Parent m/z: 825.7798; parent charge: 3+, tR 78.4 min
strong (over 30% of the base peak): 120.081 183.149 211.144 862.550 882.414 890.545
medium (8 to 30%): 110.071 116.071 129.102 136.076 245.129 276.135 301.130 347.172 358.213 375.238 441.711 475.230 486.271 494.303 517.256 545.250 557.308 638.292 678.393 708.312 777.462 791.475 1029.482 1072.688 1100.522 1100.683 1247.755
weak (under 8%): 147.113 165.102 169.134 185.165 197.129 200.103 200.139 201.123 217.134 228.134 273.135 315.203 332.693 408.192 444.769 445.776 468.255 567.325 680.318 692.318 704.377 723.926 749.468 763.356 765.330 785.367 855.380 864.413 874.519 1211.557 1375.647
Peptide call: VPDRVPLIPIFQAFPFYHYGV (99%)
Molecular formula: C124H175N27O27
Calculated monoisotopic mass: 2474.3151 Da
Error: +1.0 ppm
Intensity explained: 84%
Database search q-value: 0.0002
Measured neutral mass: 2474.318 Da
Order taken from the database: V1-P2, D3-R4, H18-V21
Labelled peaks:
110.071	H immonium
120.081	F immonium
136.076	Y immonium
169.134	a2
183.149	int. PL-28
197.129	b2
200.103	int. QA
211.144	int. PL
217.134	int. FP-28
245.129	int. FP
273.135	int. YH-28
276.135	int. FQ
301.130	int. YH
332.693	b6^2
347.172	int. FQA
358.213	int. PIF
408.192	int. PFY
441.711	y7^2
445.776	b8^2
468.255	b4
475.230	y4
486.271	int. PIFQ
494.303	b9^2
545.250	int. PFYH
557.308	int. PIFQA
567.325	b5
638.292	y5
678.393	int. PDRVPL
704.377	int. PIFQAF
708.312	int. PFYHY
723.926	b13^2
749.468	a7
765.330	int. PFYHYG
777.462	b7
785.367	y6
862.550	a8
882.414	y7
890.545	b8
1029.482	y8
1072.688	a10
1100.522	y9
1100.683	b10
1211.557	y10-17
1247.755	b11
1375.647	y11

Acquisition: The sample was digested using trypsin. Spectra were acquired by HCD fragmentation; the instrument was Orbitrap Exploris 480.